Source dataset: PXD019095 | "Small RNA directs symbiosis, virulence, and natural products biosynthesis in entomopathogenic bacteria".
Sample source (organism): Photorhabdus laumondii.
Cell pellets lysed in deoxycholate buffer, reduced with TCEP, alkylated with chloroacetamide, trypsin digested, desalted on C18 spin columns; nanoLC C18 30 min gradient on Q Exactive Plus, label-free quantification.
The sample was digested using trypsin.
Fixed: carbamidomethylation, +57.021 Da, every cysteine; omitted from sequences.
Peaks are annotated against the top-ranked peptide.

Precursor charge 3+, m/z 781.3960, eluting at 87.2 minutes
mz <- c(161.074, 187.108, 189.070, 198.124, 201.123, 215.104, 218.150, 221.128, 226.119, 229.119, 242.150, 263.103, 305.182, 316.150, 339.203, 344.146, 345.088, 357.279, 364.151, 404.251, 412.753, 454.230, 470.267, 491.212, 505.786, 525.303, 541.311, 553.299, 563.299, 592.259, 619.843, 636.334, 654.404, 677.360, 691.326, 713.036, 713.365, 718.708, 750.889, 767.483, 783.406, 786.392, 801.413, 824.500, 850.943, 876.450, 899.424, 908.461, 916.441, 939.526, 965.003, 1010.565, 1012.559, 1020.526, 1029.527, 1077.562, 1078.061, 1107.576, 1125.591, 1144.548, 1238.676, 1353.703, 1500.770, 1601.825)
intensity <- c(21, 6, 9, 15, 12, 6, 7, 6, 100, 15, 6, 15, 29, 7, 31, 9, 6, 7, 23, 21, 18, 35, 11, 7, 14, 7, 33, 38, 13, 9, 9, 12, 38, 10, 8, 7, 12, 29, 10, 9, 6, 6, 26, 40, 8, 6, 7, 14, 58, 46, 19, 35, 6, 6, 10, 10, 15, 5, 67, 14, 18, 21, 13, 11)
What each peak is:
218.150 y2
305.182 y3
404.251 y4
541.311 y5
767.483 y7
824.500 y8
412.753 y8^2
939.526 y9
470.267 y9^2
1010.565 y10
505.786 y10^2
1125.591 y11
563.299 y11^2
1238.676 y12
619.843 y12^2
1353.703 y13
677.360 y13^2
1500.770 y14
750.889 y14^2
1601.825 y15
801.413 y15^2
850.943 y16^2
908.461 y17^2
965.003 y18^2
1077.562 y20^2
718.708 y20^3
189.070 b2
201.123 y2-NH3
1107.576 y11-H2O
1020.526 y19-NH3^2
161.074 a2
187.108 int(VS)
198.124 int(PQ-CO)
215.104 int(DV)
226.119 int(PQ)
229.119 int(ID)
242.150 int(QI)
263.103 int(FD)
316.150 int(DVT)
339.203 int(PQI)
344.146 int(DID)
364.151 int(TFD)
454.230 int(PQID)
491.212 int(FDID)
553.299 int(PQIDV)
1078.061 y20^2 M+1
Candidates, best first:
1) GMPQIDVTFDIDADGILHVSAK, firm, 99%
Formula: C103H164N26O34S | Precursor mass error: +1.6 ppm | Intensity explained: 81% | Protein: Chaperone protein DnaK (dnaK, Q7N8Y4) | Location: 468-489 | Precursor neutral mass: 2341.166 Da | Residues whose order the peaks leave open: G1-M2, P3-Q4, A21-K22